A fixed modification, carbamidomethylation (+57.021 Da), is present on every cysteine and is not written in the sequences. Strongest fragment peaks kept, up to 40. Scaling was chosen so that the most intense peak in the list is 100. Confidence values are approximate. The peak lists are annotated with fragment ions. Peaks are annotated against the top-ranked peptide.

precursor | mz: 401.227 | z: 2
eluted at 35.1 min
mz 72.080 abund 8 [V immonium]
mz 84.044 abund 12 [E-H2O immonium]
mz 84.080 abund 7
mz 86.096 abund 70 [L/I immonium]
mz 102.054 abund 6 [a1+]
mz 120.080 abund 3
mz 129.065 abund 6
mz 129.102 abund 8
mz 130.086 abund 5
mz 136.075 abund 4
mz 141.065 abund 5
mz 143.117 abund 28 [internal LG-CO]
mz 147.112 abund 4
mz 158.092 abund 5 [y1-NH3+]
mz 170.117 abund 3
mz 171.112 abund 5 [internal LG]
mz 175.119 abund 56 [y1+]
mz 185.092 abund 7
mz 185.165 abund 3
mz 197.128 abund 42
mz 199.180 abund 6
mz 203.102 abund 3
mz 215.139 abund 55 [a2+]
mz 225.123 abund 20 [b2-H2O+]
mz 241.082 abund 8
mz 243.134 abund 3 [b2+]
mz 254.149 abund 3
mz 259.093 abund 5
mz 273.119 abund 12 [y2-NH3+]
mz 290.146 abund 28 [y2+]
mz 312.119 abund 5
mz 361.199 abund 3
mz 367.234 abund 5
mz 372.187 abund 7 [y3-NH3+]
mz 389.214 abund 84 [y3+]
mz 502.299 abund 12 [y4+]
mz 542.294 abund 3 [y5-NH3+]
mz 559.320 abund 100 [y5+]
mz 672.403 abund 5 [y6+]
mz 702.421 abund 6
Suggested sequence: ELGLVDR - very high, 99%
Backbone bonds with an ion: 6 of 6
Observed mass: 800.439 Da
Order not fixed by the main ion series: none

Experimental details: The sample was taken from Lathyrus oleraceus. Recorded for this sample: material: chloroplast membrane fraction; extract: sucrose gradient membrane fraction, in-gel tryptic digest. Enzymatic digestion was performed using trypsin. Acquired on Orbitrap Eclipse.